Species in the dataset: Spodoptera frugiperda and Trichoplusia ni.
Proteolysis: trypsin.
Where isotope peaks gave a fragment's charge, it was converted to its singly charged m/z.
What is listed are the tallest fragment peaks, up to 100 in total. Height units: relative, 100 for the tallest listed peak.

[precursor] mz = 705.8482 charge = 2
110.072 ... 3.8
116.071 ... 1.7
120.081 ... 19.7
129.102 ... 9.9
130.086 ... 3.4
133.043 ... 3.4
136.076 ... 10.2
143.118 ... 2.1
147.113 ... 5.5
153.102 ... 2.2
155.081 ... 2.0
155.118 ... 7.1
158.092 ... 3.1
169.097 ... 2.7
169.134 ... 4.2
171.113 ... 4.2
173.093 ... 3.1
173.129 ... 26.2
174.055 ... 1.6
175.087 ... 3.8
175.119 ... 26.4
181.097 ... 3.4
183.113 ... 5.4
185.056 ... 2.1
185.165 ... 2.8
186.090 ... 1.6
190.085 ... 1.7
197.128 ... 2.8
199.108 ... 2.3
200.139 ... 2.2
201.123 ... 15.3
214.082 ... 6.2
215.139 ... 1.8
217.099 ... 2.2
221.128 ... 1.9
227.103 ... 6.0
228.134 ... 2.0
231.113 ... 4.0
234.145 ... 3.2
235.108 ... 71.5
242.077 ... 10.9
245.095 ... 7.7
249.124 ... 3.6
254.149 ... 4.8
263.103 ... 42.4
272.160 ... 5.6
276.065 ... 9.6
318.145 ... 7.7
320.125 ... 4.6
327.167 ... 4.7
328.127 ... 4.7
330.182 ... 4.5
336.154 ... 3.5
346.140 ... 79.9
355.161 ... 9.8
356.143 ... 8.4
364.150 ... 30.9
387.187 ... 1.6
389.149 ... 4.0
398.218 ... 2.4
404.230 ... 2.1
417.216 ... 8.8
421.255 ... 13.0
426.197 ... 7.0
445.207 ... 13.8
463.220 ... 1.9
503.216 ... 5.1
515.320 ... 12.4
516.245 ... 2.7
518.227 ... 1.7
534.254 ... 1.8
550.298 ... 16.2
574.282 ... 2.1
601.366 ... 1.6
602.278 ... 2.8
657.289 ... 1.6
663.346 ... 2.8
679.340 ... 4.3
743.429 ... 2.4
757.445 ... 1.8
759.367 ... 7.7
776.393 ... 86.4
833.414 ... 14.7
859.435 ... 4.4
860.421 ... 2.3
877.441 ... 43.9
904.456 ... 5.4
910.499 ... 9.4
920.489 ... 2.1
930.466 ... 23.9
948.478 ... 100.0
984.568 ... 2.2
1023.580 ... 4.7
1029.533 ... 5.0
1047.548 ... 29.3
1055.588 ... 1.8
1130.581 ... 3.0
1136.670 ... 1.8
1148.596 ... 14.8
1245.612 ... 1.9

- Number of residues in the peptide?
  It contains 12 residues.

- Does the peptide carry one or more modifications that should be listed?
  No, there is none to report.

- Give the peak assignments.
  y1 +R	175.119
y3 +FV	421.255
y4 +E	550.298
y5 +E	679.340
y6 +P	776.393
y7 +T	877.441
y8 +A	948.478
y9 +V	1047.548
y10 +T	1148.596
b2 +DF	263.103
b3 +T	364.150
b4 +V	463.220
b5 +A	534.254
y1-17	158.092
y3-17	404.230
y6-17	759.367
y7-18	859.435
y7-17	860.421
y8-18	930.466
y9-18	1029.533
y10-18	1130.581
b2-18	245.095
b3-18	346.140
b4-18	445.207
b5-18	516.245
a2	235.108
a3	336.154
internal VA-28	143.118
internal AT-18	155.081
internal VA	171.113
internal AT	173.093
internal TV-28	173.129
internal TP-18	181.097
internal TV-18	183.113
internal TP	199.108
internal TV	201.123
internal FT-28	221.128
internal PE	227.103
internal FT-18	231.113
internal FT	249.124
internal TVA-18	254.149
internal TVA	272.160
internal PEE	356.143
internal PEEF	503.216
internal PEEFV	602.278
Imm-F	120.081

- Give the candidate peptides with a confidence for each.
  * DFTVATPEEFVR - 0.99

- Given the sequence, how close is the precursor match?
  With a calculated m/z of 705.8486, the error comes to -0.6 ppm.

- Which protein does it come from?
  Acetyl-CoA carboxylase isoform X1 (LOC118280471, A0A9R0E1S2, Spodoptera frugiperda), residues 132 to 143; it is shared, with other genes numbering 1.